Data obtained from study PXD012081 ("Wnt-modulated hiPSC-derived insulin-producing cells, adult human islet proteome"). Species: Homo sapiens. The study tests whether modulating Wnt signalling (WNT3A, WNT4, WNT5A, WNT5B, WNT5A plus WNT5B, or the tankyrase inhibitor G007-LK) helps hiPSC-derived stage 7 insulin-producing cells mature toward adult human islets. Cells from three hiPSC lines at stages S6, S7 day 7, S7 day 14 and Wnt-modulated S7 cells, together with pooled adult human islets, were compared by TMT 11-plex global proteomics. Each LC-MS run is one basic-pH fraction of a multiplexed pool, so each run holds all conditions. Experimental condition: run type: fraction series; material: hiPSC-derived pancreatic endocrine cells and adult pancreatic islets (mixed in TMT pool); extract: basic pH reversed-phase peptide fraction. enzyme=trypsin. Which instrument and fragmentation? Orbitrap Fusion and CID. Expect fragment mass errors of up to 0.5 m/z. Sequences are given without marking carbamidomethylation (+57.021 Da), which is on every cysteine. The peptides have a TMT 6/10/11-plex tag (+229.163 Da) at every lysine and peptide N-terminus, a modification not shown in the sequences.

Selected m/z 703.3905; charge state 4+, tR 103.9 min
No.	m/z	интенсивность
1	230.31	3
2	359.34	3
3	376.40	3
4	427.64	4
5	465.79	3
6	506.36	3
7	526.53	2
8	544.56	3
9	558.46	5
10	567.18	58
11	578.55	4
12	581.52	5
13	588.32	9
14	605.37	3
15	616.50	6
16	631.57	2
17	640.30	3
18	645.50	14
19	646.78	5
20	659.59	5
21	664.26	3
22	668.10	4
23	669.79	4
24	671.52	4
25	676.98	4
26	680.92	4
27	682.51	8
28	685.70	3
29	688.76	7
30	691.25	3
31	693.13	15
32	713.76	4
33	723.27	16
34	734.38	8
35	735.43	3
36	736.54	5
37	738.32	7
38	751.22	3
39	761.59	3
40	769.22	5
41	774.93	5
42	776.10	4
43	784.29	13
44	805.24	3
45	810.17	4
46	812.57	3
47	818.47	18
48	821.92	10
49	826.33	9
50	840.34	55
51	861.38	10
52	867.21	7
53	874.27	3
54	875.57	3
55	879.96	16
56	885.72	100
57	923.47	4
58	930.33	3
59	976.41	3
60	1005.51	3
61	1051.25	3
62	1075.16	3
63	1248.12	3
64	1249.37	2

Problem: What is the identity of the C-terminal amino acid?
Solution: Lysine, i.e. K.

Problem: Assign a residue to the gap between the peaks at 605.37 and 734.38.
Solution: The gap amounts to 129.01; the matching residue is glutamate (E) at residue mass 129.04.

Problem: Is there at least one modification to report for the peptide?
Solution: No, none to report.

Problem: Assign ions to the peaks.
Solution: 376.40 is y1+ | 506.36 is b2+ | 567.18 is y8++ | 605.37 is b3+ | 631.57 is y9++ | 645.50 is y4+ | 693.13 is y14+++ | 734.38 is b4+ | 735.43 is b4+ isotope | 784.29 is y5-NH3+ | 810.17 is y10++ | 818.47 is y17+++ | 840.34 is b10++ | 867.21 is y11++ | 879.96 is b11-NH3++ or b11-H2O++ | 1005.51 is b13++

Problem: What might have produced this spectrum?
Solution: EFVEACLNKEPSFRPTAK (prob. 0.99)

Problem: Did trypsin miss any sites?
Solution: 1 left uncut: after K9.

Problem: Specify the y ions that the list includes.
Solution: y1, y4, y8, y9, y10, y11, y14 and y17.

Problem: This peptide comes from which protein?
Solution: Serine/threonine-protein kinase 24 (STK24, Q9Y6E0), residues 261 to 278.